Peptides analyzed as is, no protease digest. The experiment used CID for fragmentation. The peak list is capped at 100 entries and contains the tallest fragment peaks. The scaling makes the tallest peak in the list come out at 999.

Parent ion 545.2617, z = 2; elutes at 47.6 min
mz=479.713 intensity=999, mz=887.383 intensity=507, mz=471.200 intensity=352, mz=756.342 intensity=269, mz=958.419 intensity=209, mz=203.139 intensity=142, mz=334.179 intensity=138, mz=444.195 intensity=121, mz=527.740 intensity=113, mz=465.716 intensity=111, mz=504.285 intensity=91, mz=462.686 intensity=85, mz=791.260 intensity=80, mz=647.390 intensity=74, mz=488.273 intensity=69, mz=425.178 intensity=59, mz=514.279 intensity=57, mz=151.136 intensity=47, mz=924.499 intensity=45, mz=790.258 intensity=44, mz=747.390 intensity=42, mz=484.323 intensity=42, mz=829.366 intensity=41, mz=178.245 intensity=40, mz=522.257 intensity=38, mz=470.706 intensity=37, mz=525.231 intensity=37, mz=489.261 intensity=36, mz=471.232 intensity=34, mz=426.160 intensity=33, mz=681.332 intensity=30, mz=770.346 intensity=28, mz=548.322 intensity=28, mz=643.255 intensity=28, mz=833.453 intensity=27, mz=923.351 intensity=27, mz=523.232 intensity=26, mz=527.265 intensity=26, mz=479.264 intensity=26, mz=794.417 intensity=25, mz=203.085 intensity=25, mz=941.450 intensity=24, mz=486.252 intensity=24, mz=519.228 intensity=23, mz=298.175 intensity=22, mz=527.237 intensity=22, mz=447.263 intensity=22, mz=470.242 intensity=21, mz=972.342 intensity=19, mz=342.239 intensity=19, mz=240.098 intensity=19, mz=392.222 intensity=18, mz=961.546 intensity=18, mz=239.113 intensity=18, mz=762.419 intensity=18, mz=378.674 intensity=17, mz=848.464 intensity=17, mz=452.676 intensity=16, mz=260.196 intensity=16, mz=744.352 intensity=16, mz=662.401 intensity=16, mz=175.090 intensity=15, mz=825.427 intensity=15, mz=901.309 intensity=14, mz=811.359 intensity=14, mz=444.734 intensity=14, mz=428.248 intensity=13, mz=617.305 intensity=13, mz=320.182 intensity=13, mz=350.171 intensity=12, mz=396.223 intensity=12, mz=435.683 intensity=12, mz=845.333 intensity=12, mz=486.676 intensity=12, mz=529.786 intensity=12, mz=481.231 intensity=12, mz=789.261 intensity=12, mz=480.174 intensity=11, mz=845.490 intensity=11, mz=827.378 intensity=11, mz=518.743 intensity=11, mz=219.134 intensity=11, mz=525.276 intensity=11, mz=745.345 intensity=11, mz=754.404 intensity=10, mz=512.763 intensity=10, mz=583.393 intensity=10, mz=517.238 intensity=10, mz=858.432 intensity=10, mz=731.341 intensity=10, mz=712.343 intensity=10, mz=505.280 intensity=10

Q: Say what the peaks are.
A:
203.14 y2+
334.18 y3+
447.26 y4+
643.26 b5+
756.34 b6+
378.67 b6++
887.38 b7+
444.20 b7++
958.42 b8+
479.71 b8++
435.68 b7-NH3++
470.71 b8-H2O++
471.20 b8-NH3++
175.09 internal MA-CO
203.09 internal MA

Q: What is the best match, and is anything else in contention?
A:
* NHYNNIMAL 98%
Apparently also in the isolation window: QQADVRLM[Oxidation]L/2 at m/z 545.29, with y3+ 392.22, y4+ 548.32, y5+ 647.39, y6+ 762.42, y7+ 833.45